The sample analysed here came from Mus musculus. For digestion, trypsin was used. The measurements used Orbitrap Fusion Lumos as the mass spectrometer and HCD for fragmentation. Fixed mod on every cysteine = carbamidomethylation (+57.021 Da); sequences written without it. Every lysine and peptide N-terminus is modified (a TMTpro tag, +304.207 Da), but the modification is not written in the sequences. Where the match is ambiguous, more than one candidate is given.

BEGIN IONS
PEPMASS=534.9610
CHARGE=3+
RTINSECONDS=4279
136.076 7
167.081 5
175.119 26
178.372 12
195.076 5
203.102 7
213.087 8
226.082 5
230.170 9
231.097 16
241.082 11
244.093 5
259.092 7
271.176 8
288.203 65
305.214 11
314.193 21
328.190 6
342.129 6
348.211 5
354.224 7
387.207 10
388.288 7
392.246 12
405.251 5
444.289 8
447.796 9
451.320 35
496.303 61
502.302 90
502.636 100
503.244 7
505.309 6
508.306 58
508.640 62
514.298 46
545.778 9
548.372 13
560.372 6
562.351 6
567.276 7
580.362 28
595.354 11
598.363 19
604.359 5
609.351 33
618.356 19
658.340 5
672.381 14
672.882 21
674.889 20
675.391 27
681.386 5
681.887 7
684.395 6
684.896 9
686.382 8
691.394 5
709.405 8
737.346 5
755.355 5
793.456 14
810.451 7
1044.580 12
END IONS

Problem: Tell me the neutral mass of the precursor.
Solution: Computed: 1601.861 Da. Method: (m/z − 1.00728) × 3.

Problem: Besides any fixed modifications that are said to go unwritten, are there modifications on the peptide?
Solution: Yes, the following: phosphorylation on S7.

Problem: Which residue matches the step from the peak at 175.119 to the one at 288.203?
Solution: The distance between the peaks is 113.084, which fits the residue mass of leucine or isoleucine (L/I), 113.084.

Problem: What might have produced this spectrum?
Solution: RPGPPLS[Phospho]PEIR [99%]

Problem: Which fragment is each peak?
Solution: [(175.119, "y1"), (271.176, "y2-NH3"), (288.203, "y2"), (305.214, "tag ion"), (348.211, "b4-NH3^2+"), (405.251, "b5^2+"), (496.303, "b7-H3PO4^2+"), (502.302, "precursor-H3PO4^3+"), (502.636, "precursor-H3PO4^3+ 13C"), (514.298, "y4"), (598.363, "b3-NH3"), (609.351, "b9-H3PO4^2+"), (658.340, "b9^2+"), (793.456, "y7-H3PO4"), (1044.580, "y10-H3PO4")]

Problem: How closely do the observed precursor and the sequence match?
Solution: Expected m/z 534.9611; deviation -0.2 ppm.

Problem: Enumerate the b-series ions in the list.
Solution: b5 and b9.